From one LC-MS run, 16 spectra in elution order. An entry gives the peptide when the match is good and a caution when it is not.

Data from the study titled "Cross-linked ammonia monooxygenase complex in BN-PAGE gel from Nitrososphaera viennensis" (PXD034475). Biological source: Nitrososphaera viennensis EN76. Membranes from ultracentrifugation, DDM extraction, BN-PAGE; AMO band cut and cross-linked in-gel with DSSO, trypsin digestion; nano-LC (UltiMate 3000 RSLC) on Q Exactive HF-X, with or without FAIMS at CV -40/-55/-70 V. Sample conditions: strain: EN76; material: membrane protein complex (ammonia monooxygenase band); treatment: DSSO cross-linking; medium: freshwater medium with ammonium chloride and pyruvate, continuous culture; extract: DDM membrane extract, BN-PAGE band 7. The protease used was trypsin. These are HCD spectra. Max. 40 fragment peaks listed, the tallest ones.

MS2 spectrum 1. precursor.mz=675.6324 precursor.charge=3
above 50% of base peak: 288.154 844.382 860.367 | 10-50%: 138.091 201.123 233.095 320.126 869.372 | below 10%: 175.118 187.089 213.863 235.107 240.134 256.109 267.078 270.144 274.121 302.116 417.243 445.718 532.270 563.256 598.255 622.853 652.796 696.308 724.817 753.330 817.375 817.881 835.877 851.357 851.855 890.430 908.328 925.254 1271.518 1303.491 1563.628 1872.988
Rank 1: not identified
Observed mass: 2023.875 Da

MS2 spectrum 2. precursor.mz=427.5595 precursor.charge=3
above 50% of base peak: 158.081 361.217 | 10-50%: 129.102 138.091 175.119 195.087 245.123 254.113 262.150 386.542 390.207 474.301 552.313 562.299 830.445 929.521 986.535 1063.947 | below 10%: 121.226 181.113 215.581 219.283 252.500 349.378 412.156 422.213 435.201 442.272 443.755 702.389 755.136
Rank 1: unassigned
Observed mass: 1279.657 Da

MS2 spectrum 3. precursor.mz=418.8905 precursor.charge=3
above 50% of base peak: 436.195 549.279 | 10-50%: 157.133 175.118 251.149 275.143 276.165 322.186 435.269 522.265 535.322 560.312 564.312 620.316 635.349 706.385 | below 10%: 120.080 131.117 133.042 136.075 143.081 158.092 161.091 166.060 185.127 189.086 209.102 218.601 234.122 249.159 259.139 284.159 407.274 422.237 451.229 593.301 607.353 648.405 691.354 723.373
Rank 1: IHALEAALC[Carbamidomethyl]TR
Confidence: 0.99
Theoretical neutral mass: 1253.6550 Da
Precursor error: -4.3 ppm
Intensity explained: 78%
Species: Nitrososphaera viennensis
Observed mass: 1253.650 Da
Labelled peaks:
175.118 → y(1) +R
276.165 → y(2) +T
436.195 → y(3) +C[Carbamidomethyl]
218.601 → y(3)++
549.279 → y(4) +L
275.143 → y(4)++
620.316 → y(5) +A
691.354 → y(6) +A
251.149 → b(2) +IH
322.186 → b(3) +A
435.269 → b(4) +L
564.312 → b(5) +E
635.349 → b(6) +A
706.385 → b(7) +A
158.092 → y(1)-NH3
259.139 → y(2)-NH3
407.274 → a(4)
607.353 → a(6)
143.081 → internal AA
157.133 → internal AL-CO
185.127 → internal AL
209.102 → internal HA
451.229 → internal HALE
133.042 → immonium C(cam)

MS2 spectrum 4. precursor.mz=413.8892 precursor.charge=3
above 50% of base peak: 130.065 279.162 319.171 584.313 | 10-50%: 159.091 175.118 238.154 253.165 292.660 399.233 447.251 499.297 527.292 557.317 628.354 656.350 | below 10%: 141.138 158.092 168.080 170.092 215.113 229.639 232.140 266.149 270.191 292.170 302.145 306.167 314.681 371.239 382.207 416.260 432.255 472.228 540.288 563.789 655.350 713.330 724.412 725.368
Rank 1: unknown
Observed mass: 1238.646 Da

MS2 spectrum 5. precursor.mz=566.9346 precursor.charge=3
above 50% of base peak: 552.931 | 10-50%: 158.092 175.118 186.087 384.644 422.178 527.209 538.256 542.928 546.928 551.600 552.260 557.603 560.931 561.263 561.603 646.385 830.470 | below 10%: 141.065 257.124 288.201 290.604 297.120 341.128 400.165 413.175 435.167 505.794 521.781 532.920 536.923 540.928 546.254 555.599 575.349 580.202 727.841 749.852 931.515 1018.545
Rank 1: unknown
Observed mass: 1697.782 Da

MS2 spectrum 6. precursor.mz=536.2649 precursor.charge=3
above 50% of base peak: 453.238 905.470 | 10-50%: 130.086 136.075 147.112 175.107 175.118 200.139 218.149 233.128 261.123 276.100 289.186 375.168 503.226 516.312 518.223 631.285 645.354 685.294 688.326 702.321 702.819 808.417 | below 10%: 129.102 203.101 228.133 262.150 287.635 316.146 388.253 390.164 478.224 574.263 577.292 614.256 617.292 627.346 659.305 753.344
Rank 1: NLM[Oxidation]QAGAPYEQVAAK
Confidence: 0.99
Theoretical neutral mass: 1605.7821 Da
Precursor error: -5.7 ppm
Intensity explained: 81%
Species: Nitrososphaera viennensis
Observed mass: 1605.773 Da
Labelled peaks:
147.112 → y(1) +K
218.149 → y(2) +A
289.186 → y(3) +A
388.253 → y(4) +V
516.312 → y(5) +Q
645.354 → y(6) +E
808.417 → y(7) +Y
905.470 → y(8) +P
453.238 → y(8)++
228.133 → b(2) +NL
375.168 → b(3) +M[Oxidation]
503.226 → b(4) +Q
574.263 → b(5) +A
631.285 → b(6) +G
702.321 → b(7) +A
129.102 → y(1)-H2O
130.086 → y(1)-NH3
627.346 → y(6)-H2O
614.256 → b(6)-NH3
685.294 → b(7)-NH3
200.139 → a(2)
233.128 → internal PY-CO
261.123 → internal PY
276.100 → internal M[Oxidation]Q
390.164 → internal PYE
518.223 → internal PYEQ
617.292 → internal PYEQV
688.326 → internal PYEQVA
136.075 → immonium Y

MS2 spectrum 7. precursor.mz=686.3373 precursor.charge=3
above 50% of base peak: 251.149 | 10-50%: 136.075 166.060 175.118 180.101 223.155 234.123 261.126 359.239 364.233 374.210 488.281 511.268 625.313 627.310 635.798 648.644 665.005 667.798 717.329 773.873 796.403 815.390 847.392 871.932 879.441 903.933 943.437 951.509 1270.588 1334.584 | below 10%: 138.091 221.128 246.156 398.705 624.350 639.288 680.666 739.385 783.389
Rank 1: IHLM[Oxidation]LVGGNYM[Oxidation]GNHELAR
Confidence: 0.99
Theoretical neutral mass: 2055.9983 Da
Precursor error: -4.0 ppm
Intensity explained: 81%
Species: Nitrososphaera viennensis
Observed mass: 2055.990 Da
Labelled peaks:
175.118 → y(1) +R
246.156 → y(2) +A
359.239 → y(3) +L
488.281 → y(4) +E
739.385 → y(6) +NH
796.403 → y(7) +G
398.705 → y(7)++
943.437 → y(8) +M[Oxidation]
639.288 → y(11)++ +GNY
1334.584 → y(12) +G
667.798 → y(12)++
717.329 → y(13)++ +V
773.873 → y(14)++ +L
847.392 → y(15)++ +M[Oxidation]
903.933 → y(16)++ +L
648.644 → y(17)+++ +H
251.149 → b(2) +IH
364.233 → b(3) +L
511.268 → b(4) +M[Oxidation]
624.350 → b(5) +L
951.509 → b(9)
879.441 → y(8)-CH4SO
1270.588 → y(12)-CH4SO
635.798 → y(12)-CH4SO++
815.390 → y(15)-CH4SO++
871.932 → y(16)-CH4SO++
223.155 → a(2)
665.005 → parent-CH4SO+++
680.666 → parent-NH3+++
261.126 → internal LM[Oxidation]
374.210 → internal LM[Oxidation]L
136.075 → immonium Y

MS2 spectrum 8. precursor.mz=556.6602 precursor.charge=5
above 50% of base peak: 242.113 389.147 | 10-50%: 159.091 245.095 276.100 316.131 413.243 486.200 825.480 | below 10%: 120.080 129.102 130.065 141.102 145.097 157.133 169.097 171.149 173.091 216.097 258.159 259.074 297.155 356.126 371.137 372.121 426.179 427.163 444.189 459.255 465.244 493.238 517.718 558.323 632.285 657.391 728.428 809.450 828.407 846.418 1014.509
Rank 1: no reliable match
Observed mass: 2778.265 Da
Some peaks fit a peptide that may have been co-isolated: TASGSIDITPAVVGPGTK/3 at m/z 557.63, with b(2) 173.091, y(5) 459.255, y(6) 558.323, b(7) 632.285, y(7) 657.391, y(8) 728.428, y(9) 825.480, b(9) 846.418, b(11) 1014.509

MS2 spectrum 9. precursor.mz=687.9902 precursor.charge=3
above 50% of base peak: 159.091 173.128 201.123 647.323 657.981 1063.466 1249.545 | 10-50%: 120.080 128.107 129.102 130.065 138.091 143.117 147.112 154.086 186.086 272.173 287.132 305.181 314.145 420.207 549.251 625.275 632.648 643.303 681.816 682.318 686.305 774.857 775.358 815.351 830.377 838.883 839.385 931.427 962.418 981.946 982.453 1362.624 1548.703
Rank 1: VTGQQWLWTFEHEDGTK
Confidence: 0.99
Theoretical neutral mass: 2060.9592 Da
Precursor error: -5.1 ppm
Intensity explained: 71%
Species: Nitrososphaera viennensis
Observed mass: 2060.949 Da
Labelled peaks:
147.112 → y(1) +K
305.181 → y(3) +GT
420.207 → y(4) +D
549.251 → y(5) +E
686.305 → y(6) +H
815.351 → y(7) +E
962.418 → y(8) +F
1063.466 → y(9) +T
1249.545 → y(10) +W
625.275 → y(10)++
1362.624 → y(11) +L
681.816 → y(11)++
1548.703 → y(12) +W
774.857 → y(12)++
838.883 → y(13)++ +Q
931.427 → y(15)++ +GQ
981.946 → y(16)++ +T
201.123 → b(2) +VT
129.102 → y(1)-H2O
830.377 → y(13)-NH3++
173.128 → a(2)
682.318 → parent-NH3+++
186.086 → internal GQ
287.132 → internal TGQ
314.145 → internal GQQ
120.080 → immonium F
159.091 → immonium W
775.358 → y(12)++ isotope
839.385 → y(13)++ isotope
982.453 → y(16)++ isotope

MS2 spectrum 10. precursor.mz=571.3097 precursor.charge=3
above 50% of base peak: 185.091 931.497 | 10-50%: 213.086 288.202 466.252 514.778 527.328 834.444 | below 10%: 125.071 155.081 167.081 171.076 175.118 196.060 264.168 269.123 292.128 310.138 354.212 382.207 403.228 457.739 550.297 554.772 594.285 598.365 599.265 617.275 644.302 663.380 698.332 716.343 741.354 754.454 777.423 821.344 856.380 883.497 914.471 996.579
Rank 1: EASTEVVLEGVAPALAR
Confidence: 0.90
Theoretical neutral mass: 1710.9152 Da
Precursor error: -4.6 ppm
Intensity explained: 13%
Species: Nitrososphaera viennensis
Observed mass: 1710.907 Da
Labelled peaks:
175.118 → y(1) +R
527.328 → y(5)
264.168 → y(5)++
598.365 → y(6) +A
754.454 → y(8) +GV
883.497 → y(9) +E
996.579 → y(10) +L
617.275 → b(6)
716.343 → b(7) +V
599.265 → b(6)-H2O
698.332 → b(7)-H2O

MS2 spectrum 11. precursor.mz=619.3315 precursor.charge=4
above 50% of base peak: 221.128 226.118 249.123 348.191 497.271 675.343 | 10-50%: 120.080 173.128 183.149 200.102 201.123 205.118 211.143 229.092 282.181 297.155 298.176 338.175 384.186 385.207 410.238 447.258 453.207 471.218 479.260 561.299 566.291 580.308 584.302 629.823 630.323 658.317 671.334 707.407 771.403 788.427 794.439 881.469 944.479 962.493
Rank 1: TFVVNNISSPQALSPIAQSTITVS
Confidence: 0.90
Theoretical neutral mass: 2473.3064 Da
Precursor error: -3.8 ppm
Intensity explained: 77%
Species: Nitrososphaera viennensis
Observed mass: 2473.297 Da
Labelled peaks:
205.118 → y(2) +VS
249.123 → b(2) +TF
348.191 → b(3) +V
447.258 → b(4) +V
561.299 → b(5) +N
675.343 → b(6) +N
788.427 → b(7) +I
962.493 → b(9) +SS
658.317 → b(6)-NH3
771.403 → b(7)-NH3
944.479 → b(9)-H2O
221.128 → a(2)
173.128 → internal IS-CO
183.149 → internal PI-CO
200.102 → internal QA
201.123 → internal IS
211.143 → internal PI
226.118 → internal PQ
229.092 → internal NN
282.181 → internal PIA
297.155 → internal PQA
298.176 → internal LSP
384.186 → internal SPQA
385.207 → internal ISSP
410.238 → internal PQAL
497.271 → internal PQALS
120.080 → immonium F

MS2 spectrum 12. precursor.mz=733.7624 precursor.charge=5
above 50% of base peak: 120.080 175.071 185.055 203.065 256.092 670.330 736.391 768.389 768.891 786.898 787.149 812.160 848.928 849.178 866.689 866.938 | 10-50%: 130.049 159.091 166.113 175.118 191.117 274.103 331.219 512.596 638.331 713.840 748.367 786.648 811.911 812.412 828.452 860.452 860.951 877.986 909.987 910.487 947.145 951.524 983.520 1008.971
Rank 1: DSAFTPAHWWLYSHFVALPVGWGM[Oxidation]VAIYDRR
Confidence: 0.90
Theoretical neutral mass: 3663.7874 Da
Precursor error: -3.2 ppm
Intensity explained: 65%
Species: Nitrososphaera viennensis
Observed mass: 3663.776 Da
Labelled peaks:
175.118 → y(1) +R
331.219 → y(2) +R
166.113 → y(2)++
670.330 → y(11)++
768.389 → y(13)++ +PV
512.596 → y(13)+++
860.452 → y(15)++ +AL
909.987 → y(16)++ +V
983.520 → y(17)++ +F
203.065 → b(2) +DS
274.103 → b(3) +A
1008.971 → b(17)++
638.331 → y(11)-CH4SO++
736.391 → y(13)-CH4SO++
828.452 → y(15)-CH4SO++
877.986 → y(16)-CH4SO++
951.524 → y(17)-CH4SO++
185.055 → b(2)-H2O
256.092 → b(3)-H2O
175.071 → a(2)
120.080 → immonium F
159.091 → immonium W
768.891 → y(13)++ isotope
860.951 → y(15)++ isotope
910.487 → y(16)++ isotope

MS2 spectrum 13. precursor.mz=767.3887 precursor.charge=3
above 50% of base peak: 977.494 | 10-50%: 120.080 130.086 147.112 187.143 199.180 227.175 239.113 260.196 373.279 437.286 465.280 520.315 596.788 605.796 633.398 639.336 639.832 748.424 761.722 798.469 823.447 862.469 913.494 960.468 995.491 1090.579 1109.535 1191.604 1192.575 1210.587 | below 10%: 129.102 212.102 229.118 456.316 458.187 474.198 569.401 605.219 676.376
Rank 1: unidentified
Observed mass: 2299.144 Da
Some peaks fit a peptide that may have been co-isolated: IITHPNFNGNTLDNDIM[Oxidation]LIK/3 at m/z 767.06, with y(1) 147.112, b(2) 227.175, y(2) 260.196, y(3) 373.279, b(4) 465.280, y(4) 520.315, y(5) 633.398, b(6) 676.376, y(6) 748.424, b(7) 823.447, y(7) 862.469, y(8) 977.494, y(9) 1090.579

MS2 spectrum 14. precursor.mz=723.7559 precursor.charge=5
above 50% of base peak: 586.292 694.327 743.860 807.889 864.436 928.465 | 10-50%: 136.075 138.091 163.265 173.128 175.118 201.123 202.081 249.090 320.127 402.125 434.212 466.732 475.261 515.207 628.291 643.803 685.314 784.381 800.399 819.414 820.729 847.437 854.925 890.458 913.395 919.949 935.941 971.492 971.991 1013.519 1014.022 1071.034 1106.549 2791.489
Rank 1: NDDGLLGVTASITM[Oxidation]ANGIQLQVTDPDRNVDTAQR
Confidence: 0.90
Theoretical neutral mass: 3613.7642 Da
Precursor error: -5.8 ppm
Intensity explained: 70%
Species: Nitrososphaera viennensis
Observed mass: 3613.743 Da
Labelled peaks:
175.118 → y(1) +R
475.261 → y(4) +TAQ
586.292 → y(10)++
643.803 → y(11)++ +D
694.327 → y(12)++ +T
743.860 → y(13)++ +V
807.889 → y(14)++ +Q
864.436 → y(15)++ +L
928.465 → y(16)++ +Q
1013.519 → y(18)++ +GI
402.125 → b(4)
515.207 → b(5) +L
628.291 → b(6) +L
685.314 → b(7) +G
784.381 → b(8) +V
919.949 → y(16)-NH3++
202.081 → a(2)
173.128 → internal VT-CO
201.123 → internal VT
249.090 → internal TM[Oxidation]
320.127 → internal TM[Oxidation]A
1014.022 → y(18)++ isotope

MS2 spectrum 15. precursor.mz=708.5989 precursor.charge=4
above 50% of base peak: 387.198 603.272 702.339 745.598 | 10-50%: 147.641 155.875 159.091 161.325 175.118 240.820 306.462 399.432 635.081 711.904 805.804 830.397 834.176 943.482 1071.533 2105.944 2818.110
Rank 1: no reliable match
Observed mass: 2830.366 Da
Some peaks fit a peptide that may have been co-isolated: NDDGLLGVTASITM[Oxidation]ANGIQLQVTDPDR/4 at m/z 708.35, with y(1) 175.118, y(3) 387.198, y(5) 603.272, y(6) 702.339, y(7) 830.397, y(8) 943.482

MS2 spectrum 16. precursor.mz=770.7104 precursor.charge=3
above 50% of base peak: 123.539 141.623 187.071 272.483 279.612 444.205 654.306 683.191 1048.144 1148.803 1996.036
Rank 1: no peptide assigned
Observed mass: 2309.109 Da